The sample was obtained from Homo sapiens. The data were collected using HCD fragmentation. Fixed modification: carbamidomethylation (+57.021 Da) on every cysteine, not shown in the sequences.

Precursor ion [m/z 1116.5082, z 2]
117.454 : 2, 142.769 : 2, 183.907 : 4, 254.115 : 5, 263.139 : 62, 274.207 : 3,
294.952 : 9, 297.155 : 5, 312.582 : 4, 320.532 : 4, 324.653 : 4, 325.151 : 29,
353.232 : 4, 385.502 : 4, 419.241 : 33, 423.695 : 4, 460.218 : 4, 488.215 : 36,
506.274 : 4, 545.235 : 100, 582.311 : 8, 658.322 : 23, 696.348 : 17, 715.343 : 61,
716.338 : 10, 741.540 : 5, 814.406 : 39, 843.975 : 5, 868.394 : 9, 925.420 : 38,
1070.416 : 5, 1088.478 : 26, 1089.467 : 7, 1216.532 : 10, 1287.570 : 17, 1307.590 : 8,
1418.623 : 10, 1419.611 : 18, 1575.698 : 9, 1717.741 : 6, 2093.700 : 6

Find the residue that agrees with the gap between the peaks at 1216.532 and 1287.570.
Gap: 71.038 | Match: alanine (A) | Residue mass: 71.037

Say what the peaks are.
{"y2": 263.139, "y3": 419.241, "y4": 582.311, "y5": 696.348, "y7": 868.394, "y8": 925.420, "y9": 1088.478, "y10": 1216.532, "y11": 1287.570, "y12": 1418.623, "b3": 254.115, "b4": 325.151, "b5": 488.215, "b6": 545.235, "b7": 658.322, "b8": 715.343, "b9": 814.406, "b13": 1307.590, "a4": 297.155, "a5": 460.218}

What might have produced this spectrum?
[Gln->pyro-Glu]-QAAAYGLGVMAQYGGDNYRPF, confident, 99%

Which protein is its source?
Importin-5 (IPO5, O00410), residues 923 to 943.

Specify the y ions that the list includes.
y2, y3, y4, y5, y7, y8, y9, y10, y11 and y12.